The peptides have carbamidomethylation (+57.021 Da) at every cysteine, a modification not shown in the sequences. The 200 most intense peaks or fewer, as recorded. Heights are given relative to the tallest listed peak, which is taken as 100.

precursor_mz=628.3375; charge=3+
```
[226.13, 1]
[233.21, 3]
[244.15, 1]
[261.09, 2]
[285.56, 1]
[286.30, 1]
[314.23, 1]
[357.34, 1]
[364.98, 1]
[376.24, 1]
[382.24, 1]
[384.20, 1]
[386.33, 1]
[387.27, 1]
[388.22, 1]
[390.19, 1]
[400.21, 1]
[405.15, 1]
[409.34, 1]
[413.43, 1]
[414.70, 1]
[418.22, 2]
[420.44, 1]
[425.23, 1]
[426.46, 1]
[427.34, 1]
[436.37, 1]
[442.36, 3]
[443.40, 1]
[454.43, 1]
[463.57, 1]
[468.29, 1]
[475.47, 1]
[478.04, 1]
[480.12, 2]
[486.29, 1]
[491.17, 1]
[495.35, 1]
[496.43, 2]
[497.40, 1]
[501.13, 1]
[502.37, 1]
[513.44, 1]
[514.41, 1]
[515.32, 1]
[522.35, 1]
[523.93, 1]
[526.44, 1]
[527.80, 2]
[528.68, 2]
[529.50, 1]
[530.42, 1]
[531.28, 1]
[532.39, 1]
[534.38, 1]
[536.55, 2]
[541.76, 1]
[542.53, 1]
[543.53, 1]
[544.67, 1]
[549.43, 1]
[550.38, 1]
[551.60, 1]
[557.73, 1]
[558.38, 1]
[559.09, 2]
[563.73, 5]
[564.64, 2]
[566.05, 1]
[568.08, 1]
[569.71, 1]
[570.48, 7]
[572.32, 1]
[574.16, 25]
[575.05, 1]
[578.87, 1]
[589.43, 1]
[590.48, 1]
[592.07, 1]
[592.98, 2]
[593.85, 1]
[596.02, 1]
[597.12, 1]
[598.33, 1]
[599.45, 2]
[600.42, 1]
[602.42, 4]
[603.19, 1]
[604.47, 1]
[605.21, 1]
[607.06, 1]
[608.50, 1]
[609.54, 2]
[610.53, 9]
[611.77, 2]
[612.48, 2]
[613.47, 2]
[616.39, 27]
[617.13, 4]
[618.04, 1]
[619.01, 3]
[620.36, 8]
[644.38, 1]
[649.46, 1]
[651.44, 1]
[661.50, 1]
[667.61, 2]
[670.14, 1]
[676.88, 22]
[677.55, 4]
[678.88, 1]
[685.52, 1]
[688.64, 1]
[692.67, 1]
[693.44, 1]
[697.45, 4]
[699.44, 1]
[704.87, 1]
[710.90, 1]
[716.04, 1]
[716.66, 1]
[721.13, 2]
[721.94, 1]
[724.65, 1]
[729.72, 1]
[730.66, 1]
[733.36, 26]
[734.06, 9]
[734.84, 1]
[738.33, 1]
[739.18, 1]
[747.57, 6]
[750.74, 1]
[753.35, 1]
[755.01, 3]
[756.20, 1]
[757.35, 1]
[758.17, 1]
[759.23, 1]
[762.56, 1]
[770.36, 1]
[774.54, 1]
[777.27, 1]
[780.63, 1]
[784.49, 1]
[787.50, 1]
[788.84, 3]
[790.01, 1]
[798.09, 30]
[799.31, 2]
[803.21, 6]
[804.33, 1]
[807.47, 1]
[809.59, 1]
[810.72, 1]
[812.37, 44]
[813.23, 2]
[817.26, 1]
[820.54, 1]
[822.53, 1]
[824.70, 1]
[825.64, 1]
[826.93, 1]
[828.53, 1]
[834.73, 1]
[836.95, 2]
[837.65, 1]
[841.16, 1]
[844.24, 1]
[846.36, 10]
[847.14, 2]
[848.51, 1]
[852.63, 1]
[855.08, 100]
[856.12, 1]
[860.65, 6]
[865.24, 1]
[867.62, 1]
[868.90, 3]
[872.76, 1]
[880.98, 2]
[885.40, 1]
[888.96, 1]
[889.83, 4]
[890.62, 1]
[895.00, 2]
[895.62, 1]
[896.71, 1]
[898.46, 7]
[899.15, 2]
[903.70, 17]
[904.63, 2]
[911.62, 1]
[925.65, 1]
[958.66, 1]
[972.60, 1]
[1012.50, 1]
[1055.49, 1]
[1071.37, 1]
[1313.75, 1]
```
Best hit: SSNELLLATEYLEK[Label:13C(6)15N(2)]EK[Label:13C(6)15N(2)] (0.99)
Modifications: a heavy SILAC label on K14 and a heavy SILAC label on K16
Formula: C70[13C]12H135N15[15N]4O30
Calculated monoisotopic mass: 1881.9906 Da
Backbone bonds with an ion: 7 of 15
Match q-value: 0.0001
Source protein: Transcription termination/antitermination protein NusA (nusA, A0A0H3K8E2)
Position in protein: 2-17
Protein's organism: Staphylococcus aureus
Measured neutral mass: 1881.991 Da
Order taken from the database: A8-K16
Peak annotations:
563.73: y9++
570.48: y14+++
602.42: b11-H2O++
616.39: a6
620.36: y10++
676.88: y11++
733.36: y12++
798.09: y13++
846.36: y14-H2O++ or y14-NH3++
855.08: y14++
898.46: y15++

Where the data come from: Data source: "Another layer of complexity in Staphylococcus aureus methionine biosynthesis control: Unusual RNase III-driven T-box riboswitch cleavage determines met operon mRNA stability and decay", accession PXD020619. Sample organism: Staphylococcus aureus subsp. aureus str. Newman. Protein digestion was performed with trypsin. Peptide fragmentation: CID. Low-resolution MS/MS; allow 0.5 m/z on fragment masses.